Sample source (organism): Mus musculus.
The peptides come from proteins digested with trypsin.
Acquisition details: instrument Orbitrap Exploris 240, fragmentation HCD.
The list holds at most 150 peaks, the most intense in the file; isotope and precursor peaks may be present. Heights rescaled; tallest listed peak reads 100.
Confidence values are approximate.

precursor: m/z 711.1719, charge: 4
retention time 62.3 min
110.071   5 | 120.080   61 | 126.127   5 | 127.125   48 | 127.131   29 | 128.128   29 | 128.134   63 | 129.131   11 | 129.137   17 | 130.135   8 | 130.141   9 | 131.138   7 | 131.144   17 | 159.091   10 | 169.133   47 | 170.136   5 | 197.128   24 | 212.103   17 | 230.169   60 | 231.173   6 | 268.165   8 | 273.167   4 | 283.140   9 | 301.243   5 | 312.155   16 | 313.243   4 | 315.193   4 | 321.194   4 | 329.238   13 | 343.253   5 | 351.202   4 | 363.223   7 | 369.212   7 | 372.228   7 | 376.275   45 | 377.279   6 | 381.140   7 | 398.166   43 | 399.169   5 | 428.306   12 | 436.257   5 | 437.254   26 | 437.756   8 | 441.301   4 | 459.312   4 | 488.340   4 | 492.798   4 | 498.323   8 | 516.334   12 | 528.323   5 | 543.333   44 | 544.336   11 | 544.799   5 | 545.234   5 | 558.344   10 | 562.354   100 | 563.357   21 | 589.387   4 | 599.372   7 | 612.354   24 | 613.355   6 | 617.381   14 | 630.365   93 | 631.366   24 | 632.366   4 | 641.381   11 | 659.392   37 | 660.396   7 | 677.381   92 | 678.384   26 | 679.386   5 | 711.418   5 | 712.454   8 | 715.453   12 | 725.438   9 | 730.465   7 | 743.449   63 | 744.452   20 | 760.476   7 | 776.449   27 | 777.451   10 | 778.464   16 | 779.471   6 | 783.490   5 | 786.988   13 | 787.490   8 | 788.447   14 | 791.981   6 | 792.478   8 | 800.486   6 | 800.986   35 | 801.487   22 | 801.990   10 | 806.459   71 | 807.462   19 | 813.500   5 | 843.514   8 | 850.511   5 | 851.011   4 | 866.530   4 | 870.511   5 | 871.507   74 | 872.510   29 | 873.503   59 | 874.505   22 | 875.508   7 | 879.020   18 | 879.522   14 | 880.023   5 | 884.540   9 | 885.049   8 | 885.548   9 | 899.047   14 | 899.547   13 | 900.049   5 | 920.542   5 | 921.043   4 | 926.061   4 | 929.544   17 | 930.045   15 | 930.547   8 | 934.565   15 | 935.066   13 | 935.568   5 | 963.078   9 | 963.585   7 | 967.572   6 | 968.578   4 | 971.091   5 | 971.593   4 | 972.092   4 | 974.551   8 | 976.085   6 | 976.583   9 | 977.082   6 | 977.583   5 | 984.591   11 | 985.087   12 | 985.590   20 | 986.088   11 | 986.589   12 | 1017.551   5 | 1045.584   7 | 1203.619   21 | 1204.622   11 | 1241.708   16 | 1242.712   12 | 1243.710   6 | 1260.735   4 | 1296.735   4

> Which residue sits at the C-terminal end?
The residue is lysine (K).

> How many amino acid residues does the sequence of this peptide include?
20 residues.

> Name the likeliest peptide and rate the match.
{"[TMT6plex]-VVDSLQLTGTK[TMT6plex]PVATPVDWK[TMT6plex]": "high, 99%"}

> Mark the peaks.
y1 376.275
y2 562.354
y3 677.381
y4 776.449
y5 873.503
y5++ 437.254
y6 974.551
y7 1045.584
y9 1241.708
y11++ 850.511
y12++ 879.020
y13++ 929.544
b1 329.238
b2 428.306
b3 543.333
b4 630.365
b5 743.449
b6 871.507
b7 984.591
b11++ 800.986
b13++ 899.047
b14++ 934.565
y2-NH3++ 273.167
y12-NH3++ 870.511
y13-H2O++ 920.542
b4-H2O 612.354
b5-H2O 725.438
b7-NH3 967.572
b11-H2O++ 791.981
b11-NH3++ 792.478
b15-H2O++ 976.085
b15-NH3++ 976.583
a1 301.243
a5 715.453
a6 843.514
internal PV-CO 169.133
internal PV 197.128
internal PVA 268.165
internal PVD 312.155
internal PVAT 369.212
internal TK[TMT6plex]-H2O 441.301
internal TK[TMT6plex] 459.312
internal GTK[TMT6plex]-H2O 498.323
internal GTK[TMT6plex] 516.334
internal TGTK[TMT6plex] 617.381
Imm-W 159.091
whole tag 230.169
tag reporter 126.127
tag reporter 127.125
tag reporter 127.131
tag reporter 128.128
tag reporter 128.134
tag reporter 129.131
tag reporter 129.137
tag reporter 130.135
tag reporter 130.141
tag reporter 131.138
tag reporter 131.144
internal PV-CO isotope 170.136
whole tag isotope 231.173
y1 isotope 377.279
y5++ isotope 437.756
b3 isotope 544.336
y2 isotope 563.357
b4-H2O isotope 613.355
b4 isotope 631.366
b4 2nd isotope 632.366
y3 isotope 678.384
y3 2nd isotope 679.386
b5 isotope 744.452
y4 isotope 777.451
b11++ isotope 801.487
b11++ 2nd isotope 801.990
y11++ isotope 851.011
b6 isotope 872.510
y5 isotope 874.505
y5 2nd isotope 875.508
y12++ isotope 879.522
y12++ 2nd isotope 880.023
b13++ isotope 899.547
b13++ 2nd isotope 900.049
y13-H2O++ isotope 921.043
y13++ isotope 930.045
y13++ 2nd isotope 930.547
b14++ isotope 935.066
b14++ 2nd isotope 935.568
b7-NH3 isotope 968.578
b15-NH3++ isotope 977.082
b15-NH3++ 2nd isotope 977.583
y9 isotope 1242.712
y9 2nd isotope 1243.710

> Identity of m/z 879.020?
The ion observed at m/z 879.020 is y12++. It represents the last 12 residues (GTKPVATPVDWK), charge 2+.